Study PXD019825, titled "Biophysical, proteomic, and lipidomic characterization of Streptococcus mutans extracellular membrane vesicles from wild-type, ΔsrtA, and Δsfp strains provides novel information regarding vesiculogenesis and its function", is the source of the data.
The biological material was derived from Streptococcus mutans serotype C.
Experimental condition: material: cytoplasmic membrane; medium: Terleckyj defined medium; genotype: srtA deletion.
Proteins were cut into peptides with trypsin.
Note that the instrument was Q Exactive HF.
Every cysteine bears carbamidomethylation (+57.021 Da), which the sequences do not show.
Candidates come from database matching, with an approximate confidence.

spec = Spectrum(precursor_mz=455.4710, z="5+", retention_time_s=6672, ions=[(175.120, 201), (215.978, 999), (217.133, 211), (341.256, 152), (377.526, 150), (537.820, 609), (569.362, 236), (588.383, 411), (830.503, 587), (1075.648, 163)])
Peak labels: 175.120 [y1], 588.383 [y5], 830.503 [y7], 537.820 [y9++], 341.256 [b3], 569.362 [b5]
Ranked matches:
1. KIVLDVDGVFLPFELTAIKR, 0.90
Calculated monoisotopic mass: 2272.3195 Da
Share of listed intensity explained: 59%
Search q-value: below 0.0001
Protein match: Preprotein translocase subunit YajC (yajC, A0AAX1K299)
Residues: 62-81
Neutral mass: 2272.319 Da
Order not fixed by the main ion series: K1-V3, L4-D5, V6-L11, P12-F13, E14-L15, T16-K19